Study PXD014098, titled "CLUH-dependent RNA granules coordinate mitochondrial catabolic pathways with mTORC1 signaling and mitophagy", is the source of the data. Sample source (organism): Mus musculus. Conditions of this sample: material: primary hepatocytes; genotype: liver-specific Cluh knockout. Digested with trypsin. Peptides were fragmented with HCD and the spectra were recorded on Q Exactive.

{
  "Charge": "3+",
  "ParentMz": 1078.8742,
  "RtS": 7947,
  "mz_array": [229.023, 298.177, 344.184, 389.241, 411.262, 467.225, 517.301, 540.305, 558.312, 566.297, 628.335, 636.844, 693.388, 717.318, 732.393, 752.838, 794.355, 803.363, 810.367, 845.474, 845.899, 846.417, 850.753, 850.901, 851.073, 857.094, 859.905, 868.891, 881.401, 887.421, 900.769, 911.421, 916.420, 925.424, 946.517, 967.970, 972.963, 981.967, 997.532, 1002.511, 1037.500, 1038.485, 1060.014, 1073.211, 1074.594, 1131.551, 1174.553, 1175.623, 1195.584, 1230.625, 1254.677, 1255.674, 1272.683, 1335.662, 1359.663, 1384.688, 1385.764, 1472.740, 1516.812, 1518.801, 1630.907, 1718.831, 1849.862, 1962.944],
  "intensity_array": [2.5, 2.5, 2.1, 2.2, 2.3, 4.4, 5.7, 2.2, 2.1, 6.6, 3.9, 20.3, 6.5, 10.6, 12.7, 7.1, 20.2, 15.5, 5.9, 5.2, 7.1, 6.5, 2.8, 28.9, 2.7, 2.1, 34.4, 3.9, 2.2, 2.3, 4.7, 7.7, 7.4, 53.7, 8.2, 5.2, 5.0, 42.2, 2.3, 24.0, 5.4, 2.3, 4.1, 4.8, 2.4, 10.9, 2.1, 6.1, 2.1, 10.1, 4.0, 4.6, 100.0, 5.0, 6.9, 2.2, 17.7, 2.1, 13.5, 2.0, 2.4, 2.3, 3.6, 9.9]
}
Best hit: ISEHVEDAGVHSGDATLMLPTQTISQGAIEK
Posterior probability: 0.99
Next best: none in contention
PTMs: none; Precursor error: +4.1 ppm; Cleavages seen: 19 of 30; From protein: Carbamoyl-phosphate synthase [ammonia], mitochondrial (Cps1, Q8C196); Location: 1192-1222; Precursor neutral mass: 3233.601 Da; Peptide ends: one end was not made by the enzyme; Order not shown by the fragments: I1-H4, E6-D7, G9-V10, S12-D14, S25-Q26, G27-A28, I29-K31
Peak assignments:
  389.241 y3
  517.301 y5
  732.393 y7
  845.474 y8
  946.517 y9
  1074.594 y10
  1175.623 y11
  1272.683 y12
  636.844 y12^2+
  1385.764 y13
  693.388 y13^2+
  1516.812 y14
  1384.688 y27^2+
  467.225 b4
  566.297 b5
  810.367 b7
  881.401 b8
  1037.500 b10
  1174.553 b11
  717.318 b14^2+
  752.838 b15^2+
  803.363 b16^2+
  859.905 b17^2+
  1849.862 b18
  925.424 b18^2+
  1962.944 b19
  981.967 b19^2+
  1195.584 b23^2+
  1359.663 b26^2+
  628.335 y6-NH3
  1254.677 y12-H2O
  1255.674 y12-NH3
  794.355 b16-H2O^2+
  850.901 b17-H2O^2+
  916.420 b18-H2O^2+
  972.963 b19-H2O^2+
  1073.211 prec-NH3^3+